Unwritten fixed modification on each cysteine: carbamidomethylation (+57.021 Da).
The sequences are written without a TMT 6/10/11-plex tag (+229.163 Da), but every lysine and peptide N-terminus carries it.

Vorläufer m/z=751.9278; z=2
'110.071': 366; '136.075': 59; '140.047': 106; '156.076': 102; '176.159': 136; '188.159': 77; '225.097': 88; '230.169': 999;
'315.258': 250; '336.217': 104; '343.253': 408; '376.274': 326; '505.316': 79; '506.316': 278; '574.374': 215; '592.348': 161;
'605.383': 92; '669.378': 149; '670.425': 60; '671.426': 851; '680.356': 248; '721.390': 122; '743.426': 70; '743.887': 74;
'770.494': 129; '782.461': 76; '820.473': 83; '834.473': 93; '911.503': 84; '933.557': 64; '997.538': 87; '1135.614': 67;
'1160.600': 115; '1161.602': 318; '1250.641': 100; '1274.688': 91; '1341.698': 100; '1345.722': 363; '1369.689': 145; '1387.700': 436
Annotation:
| m/z | ion |
|---|---|
| 136.075 | immonium Y |
| 230.169 | whole tag |
| 315.258 | a(1) |
| 343.253 | b(1) |
| 376.274 | y(1) |
| 505.316 | y(2) |
| 506.316 | b(2) |
| 592.348 | y(3) |
| 669.378 | b(3) |
| 721.390 | y(4) |
| 782.461 | b(4) |
| 834.473 | y(5) |
| 911.503 | b(5) |
| 997.538 | y(6) |
| 1160.600 | y(7) |
Match: IYYLESEK
Confidence: 0.99
Modified residues: only the fixed ones
Theoretical neutral mass: 1501.8434 Da
Bonds covered: 7 of 7
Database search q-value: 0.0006
Organism: Nematostella vectensis
Observed mass: 1501.841 Da

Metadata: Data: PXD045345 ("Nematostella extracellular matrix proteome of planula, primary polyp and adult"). This one is from Nematostella vectensis. Proteolysis: trypsin. What were the spectra measured on? Q Exactive.